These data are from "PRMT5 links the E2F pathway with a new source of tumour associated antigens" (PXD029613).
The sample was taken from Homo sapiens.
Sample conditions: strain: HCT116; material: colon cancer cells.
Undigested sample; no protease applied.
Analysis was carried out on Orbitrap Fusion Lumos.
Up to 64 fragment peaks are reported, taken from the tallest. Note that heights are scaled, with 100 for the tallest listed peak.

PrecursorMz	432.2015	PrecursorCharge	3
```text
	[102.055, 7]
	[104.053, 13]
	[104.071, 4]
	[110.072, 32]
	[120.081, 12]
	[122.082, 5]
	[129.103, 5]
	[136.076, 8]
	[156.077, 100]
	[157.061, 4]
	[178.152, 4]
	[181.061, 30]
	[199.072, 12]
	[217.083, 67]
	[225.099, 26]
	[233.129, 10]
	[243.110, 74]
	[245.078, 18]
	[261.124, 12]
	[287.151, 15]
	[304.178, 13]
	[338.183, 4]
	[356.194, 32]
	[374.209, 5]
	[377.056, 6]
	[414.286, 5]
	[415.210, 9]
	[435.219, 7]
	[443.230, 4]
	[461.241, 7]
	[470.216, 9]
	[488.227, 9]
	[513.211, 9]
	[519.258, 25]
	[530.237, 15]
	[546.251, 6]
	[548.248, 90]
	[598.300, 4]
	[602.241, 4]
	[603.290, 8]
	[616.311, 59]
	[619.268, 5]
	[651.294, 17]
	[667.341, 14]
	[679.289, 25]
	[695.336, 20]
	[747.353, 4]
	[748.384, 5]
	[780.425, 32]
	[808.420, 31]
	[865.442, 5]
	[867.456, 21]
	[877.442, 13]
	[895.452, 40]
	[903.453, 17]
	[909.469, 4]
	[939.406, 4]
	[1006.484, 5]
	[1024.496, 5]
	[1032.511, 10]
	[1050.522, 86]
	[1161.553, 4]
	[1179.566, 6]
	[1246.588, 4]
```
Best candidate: DEFRMPYLSH
Match confidence: 99%
Alternative assignments: n/a
Elemental formula: C58H83N15O17S; Monoisotopic mass: 1293.5812 Da; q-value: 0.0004; Protein's organism: Homo sapiens
Peak labels: y1 (156.077), b4 (548.248), y8 (1050.522), y2 (243.110), a2 (217.083), y5 (616.311), imm H (110.072), y3 (356.194), y2-H2O (225.099), b5 (679.289), y4 (519.258), b2 (245.078), a5 (651.294), y7 (903.453), b4-H2O (530.237), imm M (104.053), internal-FR (304.178), internal-PY (261.124), imm F (120.081), y8-H2O (1032.511), internal-PY-CO (233.129), imm Y (136.076), internal-FRM (435.219), internal-PYLS (461.241), imm E (102.055), y9 (1179.566), internal-PYL (374.209), y9-H2O (1161.553), y3-H2O (338.183), b7 (939.406), y6 (747.353), y5-H2O (598.300), y7-H2O²⁺ (443.230)